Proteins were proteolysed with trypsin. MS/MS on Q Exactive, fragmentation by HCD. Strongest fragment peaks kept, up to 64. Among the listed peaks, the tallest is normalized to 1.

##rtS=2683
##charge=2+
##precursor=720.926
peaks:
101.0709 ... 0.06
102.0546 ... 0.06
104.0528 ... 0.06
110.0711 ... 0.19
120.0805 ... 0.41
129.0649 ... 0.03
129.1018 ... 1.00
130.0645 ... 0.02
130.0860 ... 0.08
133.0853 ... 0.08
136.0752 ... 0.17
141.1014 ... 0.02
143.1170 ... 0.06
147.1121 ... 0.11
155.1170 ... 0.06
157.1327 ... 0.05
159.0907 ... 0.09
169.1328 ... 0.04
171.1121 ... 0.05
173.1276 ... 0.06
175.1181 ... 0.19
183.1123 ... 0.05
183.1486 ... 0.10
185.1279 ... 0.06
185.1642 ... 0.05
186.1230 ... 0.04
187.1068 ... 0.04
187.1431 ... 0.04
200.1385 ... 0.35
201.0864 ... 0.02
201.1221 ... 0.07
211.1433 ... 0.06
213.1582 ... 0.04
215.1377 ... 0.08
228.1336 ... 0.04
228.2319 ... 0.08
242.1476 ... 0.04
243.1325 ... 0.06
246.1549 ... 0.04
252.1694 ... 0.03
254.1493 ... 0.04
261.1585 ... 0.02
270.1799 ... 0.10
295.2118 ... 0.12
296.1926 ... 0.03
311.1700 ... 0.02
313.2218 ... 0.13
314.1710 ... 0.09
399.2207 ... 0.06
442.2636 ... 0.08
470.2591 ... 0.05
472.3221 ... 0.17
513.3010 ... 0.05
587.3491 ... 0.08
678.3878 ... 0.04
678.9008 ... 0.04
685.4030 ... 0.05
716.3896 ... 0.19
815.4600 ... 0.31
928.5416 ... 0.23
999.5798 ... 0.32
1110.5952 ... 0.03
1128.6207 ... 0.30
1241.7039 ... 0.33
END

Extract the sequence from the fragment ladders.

The precursor at m/z 720.926 with charge 2+ has a neutral mass of 1439.837 Da.

Reading from the C-terminal end, the y series starts at water plus a proton (19.018):
y1 175.1181: +156.1003 = R
y2 246.1549: +71.0368 = A
y4 472.3221: +226.1672 = perhaps L/I + L/I
y5 587.3491: +115.0270 = D
y6 716.3896: +129.0405 = E
y7 815.4600: +99.0704 = V
y8 928.5416: +113.0816 = L/I
y9 999.5798: +71.0382 = A
y10 1128.6207: +129.0409 = E
y11 1241.7039: +113.0832 = L/I
Step from the final y ion to the whole peptide (MH+): 199.14 = maybe A + K; order not shown

b series (read from the N-terminus; start 1.007, a proton):
b2 200.1385: +199.1312 = maybe A + K; order not shown
b3 313.2218: +113.0833 = L/I
b4 442.2636: +129.0418 = E
b5 513.3010: +71.0374 = A

Sequence with mass gaps: [199.1312]LEALVED[226.1672]AR. L stands for leucine or isoleucine, which have the same mass.

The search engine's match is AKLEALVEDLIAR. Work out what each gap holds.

The gap of 199.1312 is AK, calculated 199.132.
The gap of 226.1672 is LI, calculated 226.168.
Peptide mass: 1439.835 Da (calculated).

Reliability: very strong, 99%
Identified fragments: 175.1181 is y1 +R | 246.1549 is y2 +A | 472.3221 is y4 +LI | 587.3491 is y5 +D | 716.3896 is y6 +E | 815.4600 is y7 +V | 928.5416 is y8 +L | 999.5798 is y9 +A | 1128.6207 is y10 +E | 1241.7039 is y11 +L | 685.4030 is y12(2+) +K | 200.1385 is b2 +AK | 313.2218 is b3 +L | 442.2636 is b4 +E | 513.3010 is b5 +A | 183.1123 is b2-NH3 | 295.2118 is b3-H2O | 296.1926 is b3-NH3 | 157.1327 is AL-CO internal | 185.1279 is AL internal | 185.1642 is LV-CO internal | 201.0864 is EA internal | 213.1582 is LV internal | 215.1377 is LE-CO internal | 243.1325 is LE internal | 314.1710 is LEA internal | 102.0546 is imm E